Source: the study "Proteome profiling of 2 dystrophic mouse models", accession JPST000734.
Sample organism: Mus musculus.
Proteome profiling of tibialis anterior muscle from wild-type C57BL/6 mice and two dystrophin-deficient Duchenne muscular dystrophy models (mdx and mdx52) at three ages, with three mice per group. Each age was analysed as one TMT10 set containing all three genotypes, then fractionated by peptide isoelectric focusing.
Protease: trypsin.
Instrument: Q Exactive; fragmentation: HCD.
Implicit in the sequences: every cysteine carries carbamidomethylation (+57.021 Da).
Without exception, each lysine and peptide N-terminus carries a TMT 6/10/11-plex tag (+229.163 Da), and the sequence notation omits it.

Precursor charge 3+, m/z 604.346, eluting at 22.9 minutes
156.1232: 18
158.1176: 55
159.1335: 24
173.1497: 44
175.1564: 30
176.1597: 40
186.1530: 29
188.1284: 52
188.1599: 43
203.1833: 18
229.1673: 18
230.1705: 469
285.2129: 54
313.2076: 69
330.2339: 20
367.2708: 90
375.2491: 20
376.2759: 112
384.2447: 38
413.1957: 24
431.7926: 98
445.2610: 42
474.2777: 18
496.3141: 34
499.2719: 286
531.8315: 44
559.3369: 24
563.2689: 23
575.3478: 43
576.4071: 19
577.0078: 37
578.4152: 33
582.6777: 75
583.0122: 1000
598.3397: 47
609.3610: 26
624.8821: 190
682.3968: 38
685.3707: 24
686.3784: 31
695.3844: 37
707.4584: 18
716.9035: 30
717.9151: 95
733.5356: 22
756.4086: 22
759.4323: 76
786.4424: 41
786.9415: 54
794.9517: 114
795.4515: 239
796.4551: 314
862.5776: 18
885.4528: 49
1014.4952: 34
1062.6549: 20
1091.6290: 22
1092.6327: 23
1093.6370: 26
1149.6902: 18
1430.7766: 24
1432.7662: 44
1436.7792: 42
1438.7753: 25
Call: M[Oxidation]ADVSAEEKK [99%]
Modified residues: oxidation on M1 | Molecular formula: C69[13C]12H138N15[15N]3O25S | Explained intensity: 58% | Cleavages seen: 9 of 9 | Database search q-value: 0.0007 | Source protein: Ubiquitin-associated domain-containing protein 1 (Ubac1, Q8VDI7) | Protein positions: 103-112
Interpreted peaks:
tag ion	230.1705
y2 2+	367.2708
y1	376.2759
b2-CH4SO	384.2447
y3 2+	431.7926
y4 2+	496.3141
b3-CH4SO	499.2719
y5 2+	531.8315
b3	563.2689
y6 2+	575.3478
p-CH4SO 3+	583.0122
p-H2O 3+	598.3397
y7 2+	624.8821
y8 2+	682.3968
b5-CH4SO	685.3707
y9 2+	717.9151
y2	733.5356
b6-CH4SO	756.4086
y3	862.5776
b7-CH4SO	885.4528
b8-CH4SO	1014.4952
y5	1062.6549
y6	1149.6902